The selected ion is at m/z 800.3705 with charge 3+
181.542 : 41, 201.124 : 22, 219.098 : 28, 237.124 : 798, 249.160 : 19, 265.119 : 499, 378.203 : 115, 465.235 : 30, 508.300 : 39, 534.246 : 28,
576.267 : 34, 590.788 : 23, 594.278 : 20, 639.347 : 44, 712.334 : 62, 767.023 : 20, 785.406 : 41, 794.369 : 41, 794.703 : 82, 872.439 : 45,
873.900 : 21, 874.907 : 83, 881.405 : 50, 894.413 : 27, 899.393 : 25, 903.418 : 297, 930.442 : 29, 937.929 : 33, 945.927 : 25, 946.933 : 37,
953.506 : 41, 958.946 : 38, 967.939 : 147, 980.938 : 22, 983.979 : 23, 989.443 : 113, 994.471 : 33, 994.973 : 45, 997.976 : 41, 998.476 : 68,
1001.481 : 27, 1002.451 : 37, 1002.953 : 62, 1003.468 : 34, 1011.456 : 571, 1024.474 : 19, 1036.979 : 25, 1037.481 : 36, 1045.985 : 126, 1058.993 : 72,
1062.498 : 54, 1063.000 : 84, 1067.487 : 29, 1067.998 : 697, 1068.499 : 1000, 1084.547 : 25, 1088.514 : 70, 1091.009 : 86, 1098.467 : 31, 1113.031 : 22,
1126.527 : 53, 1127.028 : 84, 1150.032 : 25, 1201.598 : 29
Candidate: TYLSEGPYYVKPVSTTAVEGAE with a calcium ion in place of two protons (+37.947 Da) (unlocalised) 0.40; alternatively something unlisted 0.60
Precursor neutral mass: 2398.090 Da
Interpreted peaks: [(219.098, "y2 +AE"), (1098.467, "y11"), (874.907, "y16^2"), (903.418, "y17^2 +G"), (967.939, "y18^2 +E"), (1011.456, "y19^2 +S"), (1067.998, "y20^2 +L"), (712.334, "y20^3"), (265.119, "b2 +TY"), (378.203, "b3 +L"), (465.235, "b4 +S"), (594.278, "b5 +E"), (1062.498, "b19^2"), (1091.009, "b20^2 +G"), (1126.527, "b21^2 +A"), (894.413, "y17-H2O^2"), (1002.451, "y19-H2O^2"), (1058.993, "y20-H2O^2"), (576.267, "b5-H2O"), (237.124, "a2"), (794.369, "prec-H2O^3"), (794.703, "prec-NH3^3"), (201.124, "LS internal"), (1002.953, "y19-H2O^2 M+1"), (1063.000, "b19^2 M+1"), (1068.499, "y20^2 M+1"), (1127.028, "b21^2 M+1")]

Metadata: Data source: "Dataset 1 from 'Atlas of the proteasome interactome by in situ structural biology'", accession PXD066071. Species sampled: Homo sapiens. In situ photo-crosslinking (SDA, UV) of HCT116 cells with a tagged proteasome subunit, followed by pull-down and crosslinking mass spectrometry to map proteasome interactions. These runs are size-exclusion fractions of enriched crosslinked peptides from the 26S proteasome, measured with a BoxCar method. The sample: treatment: in situ SDA crosslinking with UV; fraction: SEC fraction 7. For digestion, trypsin was used. The peptides were measured on Orbitrap Eclipse.